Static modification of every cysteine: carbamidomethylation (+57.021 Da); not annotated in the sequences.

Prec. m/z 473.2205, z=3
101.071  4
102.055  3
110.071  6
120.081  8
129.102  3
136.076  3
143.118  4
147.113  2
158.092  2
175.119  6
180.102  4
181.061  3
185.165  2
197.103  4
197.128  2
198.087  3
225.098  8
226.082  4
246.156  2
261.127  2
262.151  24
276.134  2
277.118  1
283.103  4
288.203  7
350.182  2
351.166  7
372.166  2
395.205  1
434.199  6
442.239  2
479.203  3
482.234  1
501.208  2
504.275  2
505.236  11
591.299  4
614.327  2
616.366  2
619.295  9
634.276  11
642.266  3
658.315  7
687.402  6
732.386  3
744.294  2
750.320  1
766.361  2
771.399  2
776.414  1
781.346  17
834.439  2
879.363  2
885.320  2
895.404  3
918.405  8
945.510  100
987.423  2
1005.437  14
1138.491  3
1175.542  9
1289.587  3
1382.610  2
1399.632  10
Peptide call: QNGISHFEAGDSR, probability 0.99
Mods: none
Calculated mass: 1416.6382 Da
Precursor error: +1.0 ppm
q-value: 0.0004
Source protein: Photosystem I reaction center subunit V, chloroplastic (LOC104226391, A0A1U7WPS2)
Protein positions: 86-98
Ion assignments: 262.151 is y2 | 781.346 is y7 | 1005.437 is y9 | 505.236 is y5 | 634.276 is y6 | 619.295 is b6-H2O | 1175.542 is y11 | 120.081 is immonium F | 225.098 is b2-H2O | 918.405 is y8 | 434.199 is y4 | 110.071 is immonium H | 175.119 is y1 | 283.103 is b3-NH3 | 101.071 is a1 | 226.082 is b2-NH3 | 895.404 is b8-H2O | 1138.491 is b11-H2O | 1289.587 is y12 | 102.055 is immonium E | 372.166 is internal-SHF | 501.208 is internal-SHFE | 158.092 is y1-NH3 | 987.423 is y9-H2O | 766.361 is b7-H2O | 482.234 is b5-H2O | 395.205 is b4-H2O | 277.118 is internal-FE

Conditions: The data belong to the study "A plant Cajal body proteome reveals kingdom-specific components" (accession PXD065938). The sample material stems from Nicotiana benthamiana. Sample details: material: leaf nuclear fractions and isolated Cajal bodies; extract: fluorescence-activated sorted nuclei and particles, crosslink reversed; method: label-free, Orbitrap Exploris 480, top20 HCD; pooled peak list. Digested with trypsin. The peak lists were processed by MaxQuant, which moves fragments of known charge to their 1+ m/z.